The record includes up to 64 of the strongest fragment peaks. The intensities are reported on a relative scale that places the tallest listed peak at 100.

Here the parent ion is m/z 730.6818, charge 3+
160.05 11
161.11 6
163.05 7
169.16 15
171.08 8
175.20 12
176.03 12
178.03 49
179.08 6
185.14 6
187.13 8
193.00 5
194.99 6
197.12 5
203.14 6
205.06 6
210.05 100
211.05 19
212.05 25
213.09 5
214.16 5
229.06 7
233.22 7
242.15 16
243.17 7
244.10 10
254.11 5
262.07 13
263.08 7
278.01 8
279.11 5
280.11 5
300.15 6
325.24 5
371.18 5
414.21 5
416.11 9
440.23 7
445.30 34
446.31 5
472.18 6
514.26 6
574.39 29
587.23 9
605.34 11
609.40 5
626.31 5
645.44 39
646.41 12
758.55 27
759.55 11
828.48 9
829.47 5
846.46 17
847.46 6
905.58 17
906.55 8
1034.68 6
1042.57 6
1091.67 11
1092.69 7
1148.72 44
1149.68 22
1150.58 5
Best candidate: IQTADDSDPVGGEFLAEGGGVR
Match probability: 0.99
PTMs: none | Elemental formula: C92H144N26O36 | Calculated monoisotopic mass: 2189.0237 Da | Intensity explained: 44% | Cleavages seen: 12 of 21 | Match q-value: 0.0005 | Precursor neutral mass: 2189.024 Da | Residues the ladder does not order: I1-Q2, T3-A4, D5-D8, P9-V10, G18-V21
Identified fragments: y1 (175.20) | a2 (214.16) | b2 (242.15) | b3-H2O (325.24) | b4 (414.21) | y5 (445.30) | y5 isotope (446.31) | y6 (574.39) | b6-H2O (626.31) | y7 (645.44) | y7 isotope (646.41) | y8 (758.55) | y8 isotope (759.55) | b8-H2O (828.48) | b8 (846.46) | b8 isotope (847.46) | y9 (905.58) | y9 isotope (906.55) | y10 (1034.68) | b10 (1042.57) | y11 (1091.67) | y11 isotope (1092.69) | y12 (1148.72) | y12 isotope (1149.68)

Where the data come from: The peptides come from proteins digested with trypsin. Peptides were fragmented with HCD. Fragment masses are of low resolution, good to about 0.5 m/z.